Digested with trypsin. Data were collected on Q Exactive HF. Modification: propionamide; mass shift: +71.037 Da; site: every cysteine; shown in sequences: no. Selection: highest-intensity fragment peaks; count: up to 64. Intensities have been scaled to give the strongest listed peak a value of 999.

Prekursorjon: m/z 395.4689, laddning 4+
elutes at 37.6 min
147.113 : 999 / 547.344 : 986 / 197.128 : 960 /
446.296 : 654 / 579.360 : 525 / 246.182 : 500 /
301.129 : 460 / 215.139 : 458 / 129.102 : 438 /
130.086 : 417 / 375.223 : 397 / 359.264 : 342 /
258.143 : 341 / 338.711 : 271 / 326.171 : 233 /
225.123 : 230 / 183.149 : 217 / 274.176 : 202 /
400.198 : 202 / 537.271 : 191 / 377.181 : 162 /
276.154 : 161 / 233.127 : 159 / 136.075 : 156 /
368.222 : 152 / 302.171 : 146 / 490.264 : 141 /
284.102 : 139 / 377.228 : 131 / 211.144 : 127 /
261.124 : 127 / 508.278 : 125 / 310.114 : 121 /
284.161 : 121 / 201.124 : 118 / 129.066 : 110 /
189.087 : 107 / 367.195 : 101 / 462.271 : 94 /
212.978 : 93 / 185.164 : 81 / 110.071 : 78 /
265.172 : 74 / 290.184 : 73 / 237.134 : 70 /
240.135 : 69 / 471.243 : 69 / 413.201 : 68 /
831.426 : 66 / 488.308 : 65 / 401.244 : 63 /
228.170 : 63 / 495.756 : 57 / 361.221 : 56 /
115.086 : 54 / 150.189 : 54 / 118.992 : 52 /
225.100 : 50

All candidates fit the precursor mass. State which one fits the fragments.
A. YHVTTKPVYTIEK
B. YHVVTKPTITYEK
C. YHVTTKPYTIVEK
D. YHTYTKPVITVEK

C, that is, YHVTTKPYTIVEK. Per candidate, the matched b and y ions number 4 for A, 4 for B, 7 for C and 5 for D.

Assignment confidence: high, 99%
Matched peaks: y1 147.113, b2 301.129, y1-H2O 129.102, y1-NH3 130.086, y3 375.223, y2-H2O 258.143, b3 400.198, b9-H2O++ 537.271, y2 276.154, imm Y 136.075, VTT internal 302.171, TKPY internal 490.264, VTT-H2O internal 284.161, imm H 110.071, y4 488.308, b8++ 495.756